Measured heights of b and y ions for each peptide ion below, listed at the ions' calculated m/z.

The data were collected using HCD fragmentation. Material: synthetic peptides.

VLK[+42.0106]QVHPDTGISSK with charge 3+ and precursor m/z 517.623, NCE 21
213.160 / 12 "b2", 374.229 / 3 "b6²⁺", 383.265 / 3 "b3", 402.709 / 3 "y8²⁺", 471.238 / 3 "y9²⁺",
520.772 / 2 "y10²⁺", 584.801 / 8 "y11²⁺", 592.330 / 1 "y6", 669.854 / 100 "y12²⁺", 726.396 / 22 "y13²⁺",
747.451 / 2 "b6", 804.410 / 4 "y8"

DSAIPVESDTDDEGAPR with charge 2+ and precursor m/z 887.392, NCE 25
272.172 / 4 "y2", 274.103 / 51 "b3", 387.187 / 20 "b4", 400.230 / 2 "y4", 484.240 / 1 "b5",
529.273 / 2 "y5", 644.300 / 2 "y6", 694.302 / 100 "y13²⁺", 712.351 / 1 "b7", 750.844 / 8 "y14²⁺",
860.374 / 3 "y8", 975.401 / 3 "y9", 1062.433 / 9 "y10", 1191.476 / 10 "y11", 1290.544 / 3 "y12",
1387.597 / 88 "y13"

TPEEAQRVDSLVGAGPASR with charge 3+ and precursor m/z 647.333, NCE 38
175.119 / 14 "y1", 199.108 / 26 "b2", 215.624 / 5 "y4²⁺", 244.135 / 2 "y5²⁺", 262.151 / 2 "y2",
328.150 / 3 "b3", 333.188 / 2 "y3", 406.698 / 2 "b7²⁺", 430.241 / 13 "y4", 457.193 / 2 "b4",
487.262 / 25 "y5", 513.746 / 5 "b9²⁺", 557.262 / 10 "b10²⁺", 558.299 / 16 "y6", 615.321 / 100 "y7",
642.855 / 5 "y13²⁺", 706.884 / 5 "y14²⁺", 714.389 / 34 "y8", 727.368 / 2 "b14²⁺", 742.402 / 28 "y15²⁺",
806.924 / 39 "y16²⁺", 827.473 / 2 "y9", 871.445 / 48 "y17²⁺", 914.505 / 21 "y10", 919.971 / 14 "y18²⁺",
1026.485 / 7 "b9", 1029.532 / 9 "y11", 1113.517 / 8 "b10", 1128.601 / 6 "y12", 1226.601 / 6 "b11"

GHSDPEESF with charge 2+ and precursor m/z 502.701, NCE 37
166.086 / 100 "y1", 195.088 / 37 "b2", 253.118 / 46 "y2", 282.120 / 18 "b3", 312.125 / 5 "b6²⁺",
397.147 / 61 "b4", 494.199 / 15 "b5", 623.242 / 31 "b6", 752.285 / 17 "b7"

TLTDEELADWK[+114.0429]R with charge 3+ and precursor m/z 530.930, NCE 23
175.119 / 3 "y1", 215.139 / 22 "b2", 302.172 / 2 "y3²⁺", 316.187 / 1 "b3", 359.685 / 3 "y4²⁺",
395.204 / 4 "y5²⁺", 417.257 / 4 "y2", 451.746 / 2 "y6²⁺", 560.256 / 1 "b5", 580.788 / 3 "y8²⁺",
603.336 / 7 "y3", 638.302 / 8 "y9²⁺", 688.826 / 100 "y10²⁺", 718.363 / 15 "y4", 745.368 / 4 "y11²⁺",
789.400 / 14 "y5", 802.383 / 2 "b7", 902.484 / 4 "y6", 1031.527 / 2 "y7"

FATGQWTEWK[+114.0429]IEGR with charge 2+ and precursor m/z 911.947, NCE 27
175.119 / 18 "y1", 219.113 / 17 "b2", 232.140 / 32 "y2", 320.160 / 9 "b3", 361.183 / 36 "y3",
474.267 / 46 "y4", 505.241 / 19 "b5", 659.831 / 9 "y9²⁺", 691.320 / 18 "b6", 716.405 / 35 "y5",
752.371 / 15 "y11²⁺", 802.894 / 39 "y12²⁺", 838.413 / 12 "y13²⁺", 902.484 / 59 "y6", 1031.527 / 53 "y7",
1132.575 / 100 "y8", 1318.654 / 93 "y9", 1446.712 / 10 "y10", 1604.782 / 9 "y12"

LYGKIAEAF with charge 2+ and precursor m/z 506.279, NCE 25
166.086 / 49 "y1", 237.123 / 16 "y2", 277.155 / 22 "b2", 366.166 / 1 "y3", 388.221 / 2 "b7²⁺",
423.740 / 5 "b8²⁺", 437.203 / 1 "y4", 449.737 / 3 "y8²⁺", 462.271 / 3 "b4", 550.287 / 2 "y5",
575.355 / 3 "b5", 646.392 / 5 "b6", 678.382 / 2 "y6", 735.404 / 100 "y7", 775.435 / 16 "b7",
846.472 / 28 "b8", 898.467 / 35 "y8"

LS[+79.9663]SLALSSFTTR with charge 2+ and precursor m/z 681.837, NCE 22
175.119 / 4 "y1", 276.167 / 6 "y2", 281.090 / 8 "b2", 368.122 / 3 "b3", 377.214 / 9 "y3",
481.206 / 17 "b4", 524.283 / 9 "y4", 552.243 / 11 "b5", 611.315 / 36 "y5", 625.295 / 2 "y11²⁺",
665.327 / 7 "b6", 698.347 / 100 "y6", 752.359 / 2 "b7", 811.431 / 65 "y7", 882.468 / 51 "y8",
995.552 / 7 "y9", 1082.584 / 8 "y10"